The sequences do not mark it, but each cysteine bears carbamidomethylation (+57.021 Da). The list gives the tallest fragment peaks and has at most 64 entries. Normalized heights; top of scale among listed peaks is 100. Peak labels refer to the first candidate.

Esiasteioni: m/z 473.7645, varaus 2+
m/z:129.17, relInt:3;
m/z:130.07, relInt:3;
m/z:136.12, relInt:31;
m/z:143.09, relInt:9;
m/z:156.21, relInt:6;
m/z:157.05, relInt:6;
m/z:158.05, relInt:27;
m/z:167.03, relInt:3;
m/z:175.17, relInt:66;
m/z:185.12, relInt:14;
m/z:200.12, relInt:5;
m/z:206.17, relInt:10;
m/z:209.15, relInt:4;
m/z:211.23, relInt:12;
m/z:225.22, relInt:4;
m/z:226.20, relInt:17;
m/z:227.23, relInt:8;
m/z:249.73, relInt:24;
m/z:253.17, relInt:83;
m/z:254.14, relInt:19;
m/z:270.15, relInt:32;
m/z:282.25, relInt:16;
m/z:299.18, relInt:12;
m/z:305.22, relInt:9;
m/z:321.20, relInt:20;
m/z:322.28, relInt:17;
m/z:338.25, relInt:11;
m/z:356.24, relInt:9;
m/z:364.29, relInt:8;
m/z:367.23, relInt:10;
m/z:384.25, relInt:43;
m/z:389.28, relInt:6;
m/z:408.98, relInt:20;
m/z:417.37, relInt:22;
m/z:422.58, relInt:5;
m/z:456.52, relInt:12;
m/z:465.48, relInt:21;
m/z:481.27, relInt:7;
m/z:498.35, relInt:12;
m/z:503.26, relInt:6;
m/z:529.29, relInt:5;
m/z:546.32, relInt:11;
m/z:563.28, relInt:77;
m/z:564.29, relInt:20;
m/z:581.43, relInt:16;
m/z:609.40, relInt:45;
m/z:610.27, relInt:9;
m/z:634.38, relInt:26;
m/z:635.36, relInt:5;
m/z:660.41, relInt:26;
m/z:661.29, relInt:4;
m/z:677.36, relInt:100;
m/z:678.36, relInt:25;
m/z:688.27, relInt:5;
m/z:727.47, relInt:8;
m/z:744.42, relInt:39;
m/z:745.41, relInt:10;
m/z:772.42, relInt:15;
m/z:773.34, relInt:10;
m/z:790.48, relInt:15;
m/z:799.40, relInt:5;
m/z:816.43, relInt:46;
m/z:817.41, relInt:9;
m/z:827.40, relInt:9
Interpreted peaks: 136.12 = Y immonium, 157.05 = y1-H2O, 175.17 = y1, 253.17 = b2-NH3, 270.15 = b2, 282.25 = y4²⁺, 321.20 = y2-NH3, 338.25 = y2, 356.24 = a3, 367.23 = b3-NH3, 384.25 = b3, 417.37 = y6²⁺, 481.27 = b4, 546.32 = y4-NH3, 563.28 = y4, 564.29 = y4 13C, 609.40 = b5, 610.27 = b5 13C, 677.36 = y5, 678.36 = y5 13C, 772.42 = b6, 816.43 = y6-NH3, 817.41 = y6-NH3 13C
Assignment: IRNPQYR [almost certain, 99%]
Mods: none | Chemical formula: C41H67N15O11 | Explained intensity: 60% | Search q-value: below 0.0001 | From protein: Small ribosomal subunit protein bS16 (rpsP, A0QV37) | Measured neutral mass: 945.514 Da | Order not fixed by the main ion series: none

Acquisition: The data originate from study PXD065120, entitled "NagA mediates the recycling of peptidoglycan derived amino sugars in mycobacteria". Origin (species): Mycolicibacterium smegmatis. Conditions of this sample: material: whole cells; medium: Middlebrook 7H9; time: mid-exponential phase (OD600 0.8); genotype: wild type. Digestion of the proteins employed trypsin. Run on Orbitrap Fusion. Fragment masses are of low resolution, good to about 0.5 m/z.